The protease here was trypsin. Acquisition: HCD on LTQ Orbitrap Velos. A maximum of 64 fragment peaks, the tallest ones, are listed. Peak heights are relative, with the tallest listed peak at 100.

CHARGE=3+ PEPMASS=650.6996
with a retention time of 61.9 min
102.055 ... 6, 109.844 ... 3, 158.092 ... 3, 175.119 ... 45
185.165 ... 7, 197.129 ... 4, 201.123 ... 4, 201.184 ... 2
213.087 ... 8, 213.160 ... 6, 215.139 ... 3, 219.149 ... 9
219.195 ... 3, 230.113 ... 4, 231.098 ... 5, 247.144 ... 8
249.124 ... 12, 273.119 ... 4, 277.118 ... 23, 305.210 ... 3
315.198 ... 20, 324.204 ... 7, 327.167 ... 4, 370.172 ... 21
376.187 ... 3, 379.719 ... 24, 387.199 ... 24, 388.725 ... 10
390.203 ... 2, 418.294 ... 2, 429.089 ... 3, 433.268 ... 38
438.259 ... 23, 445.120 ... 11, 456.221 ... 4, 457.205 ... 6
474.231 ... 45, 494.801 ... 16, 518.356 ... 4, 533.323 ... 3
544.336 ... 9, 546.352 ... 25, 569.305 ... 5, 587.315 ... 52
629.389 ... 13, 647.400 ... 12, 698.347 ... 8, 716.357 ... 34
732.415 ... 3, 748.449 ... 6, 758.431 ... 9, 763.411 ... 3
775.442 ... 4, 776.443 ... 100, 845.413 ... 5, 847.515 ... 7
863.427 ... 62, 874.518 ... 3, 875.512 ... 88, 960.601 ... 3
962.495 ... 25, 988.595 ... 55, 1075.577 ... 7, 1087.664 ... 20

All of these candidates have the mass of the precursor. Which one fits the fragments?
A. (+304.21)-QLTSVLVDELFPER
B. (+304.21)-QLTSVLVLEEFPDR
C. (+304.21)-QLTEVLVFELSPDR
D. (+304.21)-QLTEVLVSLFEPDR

Chosen: C ((+304.21)-QLTEVLVFELSPDR). b and y ions that find a matching peak: 4 for A, 5 for B, 15 for C and 12 for D.

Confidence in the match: very high
Peak labels: Imm-E at 102.055, y(1)-NH3 at 158.092, y(1) at 175.119, internal VL-CO at 185.165, internal LT-H2O at 197.129, internal LS at 201.123, internal PD at 213.087, internal VL at 213.160, internal LT at 215.139, internal VF-CO at 219.149, internal TE at 231.098, internal VF at 247.144, internal FE-CO at 249.124, y(2)-NH3 at 273.119, internal FE at 277.118, intact tag at 305.210, y(3)-NH3 at 370.172, internal VFE at 376.187, y(3) at 387.199, internal FEL at 390.203, b(1) at 433.268, y(4)-H2O at 456.221, y(4)-NH3 at 457.205, y(4) at 474.231, a(2) at 518.356, b(2) at 546.352, y(5)-H2O at 569.305, y(5) at 587.315, b(3)-H2O at 629.389, b(3) at 647.400, y(6)-H2O at 698.347, y(6) at 716.357, a(4) at 748.449, b(4)-H2O at 758.431, b(4) at 776.443, y(7)-H2O at 845.413, a(5) at 847.515, y(7) at 863.427, b(5) at 875.512, a(6) at 960.601, y(8) at 962.495, b(6) at 988.595, y(9) at 1075.577, b(7) at 1087.664